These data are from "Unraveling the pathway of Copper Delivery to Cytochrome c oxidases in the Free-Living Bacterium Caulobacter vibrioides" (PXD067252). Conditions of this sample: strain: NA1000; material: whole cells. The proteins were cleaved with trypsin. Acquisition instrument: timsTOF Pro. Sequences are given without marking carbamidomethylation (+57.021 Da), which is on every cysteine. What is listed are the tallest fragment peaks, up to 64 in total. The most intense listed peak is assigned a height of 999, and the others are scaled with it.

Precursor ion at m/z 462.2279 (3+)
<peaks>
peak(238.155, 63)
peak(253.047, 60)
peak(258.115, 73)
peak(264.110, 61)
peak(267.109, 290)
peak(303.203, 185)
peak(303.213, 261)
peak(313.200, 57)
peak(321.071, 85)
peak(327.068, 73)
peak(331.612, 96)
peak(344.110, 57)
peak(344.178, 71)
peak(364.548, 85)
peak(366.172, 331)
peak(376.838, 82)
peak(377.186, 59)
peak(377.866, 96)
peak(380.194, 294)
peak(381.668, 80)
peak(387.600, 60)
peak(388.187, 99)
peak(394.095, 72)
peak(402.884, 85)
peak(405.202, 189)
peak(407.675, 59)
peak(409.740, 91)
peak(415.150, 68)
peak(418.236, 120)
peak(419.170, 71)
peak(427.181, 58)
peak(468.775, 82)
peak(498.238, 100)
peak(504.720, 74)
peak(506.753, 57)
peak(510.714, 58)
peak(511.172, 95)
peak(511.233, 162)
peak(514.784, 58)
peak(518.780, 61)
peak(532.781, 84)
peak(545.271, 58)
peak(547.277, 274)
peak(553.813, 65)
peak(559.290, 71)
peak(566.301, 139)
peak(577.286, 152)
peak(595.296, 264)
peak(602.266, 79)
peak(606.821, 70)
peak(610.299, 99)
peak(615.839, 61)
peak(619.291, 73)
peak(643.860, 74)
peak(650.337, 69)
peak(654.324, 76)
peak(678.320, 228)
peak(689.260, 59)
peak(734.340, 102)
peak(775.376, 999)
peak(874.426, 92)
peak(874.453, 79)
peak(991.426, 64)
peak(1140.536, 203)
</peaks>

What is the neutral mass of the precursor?
1383.662 Da, from (m/z − 1.00728) × 3.

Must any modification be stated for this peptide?
None.

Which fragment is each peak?
y2 +KR 303.213 | y3 +D 418.236 | y4 +E 547.277 | y5 +M 678.320 | y6 +P 775.376 | y6^2+ 388.187 | y7 +V 874.453 | y9 +EH 1140.536 | b4 511.233 | b5 +V 610.299 | int IEH 380.194

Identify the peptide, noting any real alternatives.
MIEHVPMEDKR
Match confidence: 0.99

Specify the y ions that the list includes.
y2, y3, y4, y5, y6, y7 and y9.

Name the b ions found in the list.
b4 and b5.

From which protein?
Anti-sigma factor NepR (nepR, A0A0H3CFC9), residues 1 to 11.

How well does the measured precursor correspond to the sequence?
The calculated m/z is 462.2286, so the error is -1.5 ppm.